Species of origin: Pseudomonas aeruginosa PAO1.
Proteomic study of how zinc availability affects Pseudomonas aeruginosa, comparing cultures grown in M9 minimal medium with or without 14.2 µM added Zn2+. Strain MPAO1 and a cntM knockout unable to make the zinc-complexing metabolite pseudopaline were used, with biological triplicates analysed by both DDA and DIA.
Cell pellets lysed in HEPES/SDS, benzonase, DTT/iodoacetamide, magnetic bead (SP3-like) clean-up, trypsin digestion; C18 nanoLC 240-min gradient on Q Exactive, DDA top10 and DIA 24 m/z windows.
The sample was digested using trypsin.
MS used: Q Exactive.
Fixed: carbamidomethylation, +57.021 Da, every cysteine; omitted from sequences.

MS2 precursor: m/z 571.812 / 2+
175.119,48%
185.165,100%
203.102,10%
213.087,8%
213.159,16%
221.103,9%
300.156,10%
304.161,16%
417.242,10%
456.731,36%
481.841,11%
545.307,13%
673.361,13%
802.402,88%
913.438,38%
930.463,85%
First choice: VLQEQQLER
Confidence: 99%
PTMs: none
Formula: C48H83N15O17
Monoisotopic mass: 1141.6091 Da
Matched intensity: 91%
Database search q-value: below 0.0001
Species: Pseudomonas aeruginosa
Neutral mass: 1141.609 Da
Labelled peaks: y1 = 175.119 | y2 = 304.161 | y3 = 417.242 | y4 = 545.307 | y5 = 673.361 | y6 = 802.402 | y7 = 930.463 | b2 = 213.159 | y7-NH3 = 913.438 | y7-H2O^2+ = 456.731 | a2 = 185.165